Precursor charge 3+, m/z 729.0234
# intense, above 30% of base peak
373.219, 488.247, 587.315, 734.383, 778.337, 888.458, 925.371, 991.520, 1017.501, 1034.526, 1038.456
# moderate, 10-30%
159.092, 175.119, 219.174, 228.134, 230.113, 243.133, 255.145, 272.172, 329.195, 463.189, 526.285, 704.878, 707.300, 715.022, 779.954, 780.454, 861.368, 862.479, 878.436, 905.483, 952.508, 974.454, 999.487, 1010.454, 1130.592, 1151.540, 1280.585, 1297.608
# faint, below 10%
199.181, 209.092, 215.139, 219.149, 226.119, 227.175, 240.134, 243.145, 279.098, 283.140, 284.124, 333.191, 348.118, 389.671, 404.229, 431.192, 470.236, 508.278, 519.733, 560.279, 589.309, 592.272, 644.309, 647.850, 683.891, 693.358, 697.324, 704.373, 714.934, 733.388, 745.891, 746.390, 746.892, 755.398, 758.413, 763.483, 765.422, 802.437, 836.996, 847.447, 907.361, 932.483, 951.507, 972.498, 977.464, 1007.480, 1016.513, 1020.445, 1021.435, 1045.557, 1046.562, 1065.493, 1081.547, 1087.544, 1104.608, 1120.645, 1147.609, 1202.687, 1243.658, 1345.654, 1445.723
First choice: KSFNDDAM(ox)LIEK(carb)FVDTPR - strong
Molecular formula: C95H149N25O32S; Precursor error: -1.7 ppm; Explained intensity: 62%; Cleavages seen: 13 of 17; Protein match: Methylcrotonoyl-CoA carboxylase subunit alpha, mitochondrial (MCCC1, Q96RQ3); Residues whose order the peaks leave open: K1-D5
Fragment annotation:
* 175.119 = y1 +R
* 272.172 = y2 +P
* 373.219 = y3 +T
* 488.247 = y4 +D
* 587.315 = y5 +V
* 734.383 = y6 +F
* 905.483 = y7 +K(carb)
* 1034.526 = y8 +E
* 1147.609 = y9 +I
* 704.373 = y11^2 +M(ox)L
* 592.272 = b5
* 707.300 = b6 +D
* 778.337 = b7 +A
* 389.671 = b7^2
* 925.371 = b8 +M(ox)
* 463.189 = b8^2
* 1038.456 = b9 +L
* 519.733 = b9^2
* 1151.540 = b10 +I
* 1280.585 = b11 +E
* 255.145 = y2-17
* 470.236 = y4-18
* 888.458 = y7-17
* 1016.513 = y8-18
* 1017.501 = y8-17
* 1130.592 = y9-17
* 1243.658 = y10-17
* 861.368 = b8-64
* 907.361 = b8-18
* 974.454 = b9-64
* 1020.445 = b9-18
* 1021.435 = b9-17
* 1087.544 = b10-64
* 1010.454 = a9
* 199.181 = internal-LI-28
* 215.139 = internal-IE-28
* 227.175 = internal-LI
* 243.133 = internal-IE

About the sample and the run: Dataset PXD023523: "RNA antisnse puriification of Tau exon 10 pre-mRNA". The specimen is from Homo sapiens. Conditions of this sample: strain: SH-SY5Y; material: cells; genotype: stably expressing Tau minigene; treatment: GAPDH mRNA probe pull-down (control); extract: RNA antisense purification after UV crosslinking. Digestion: trypsin. Which instrument and fragmentation? Q Exactive HF and HCD.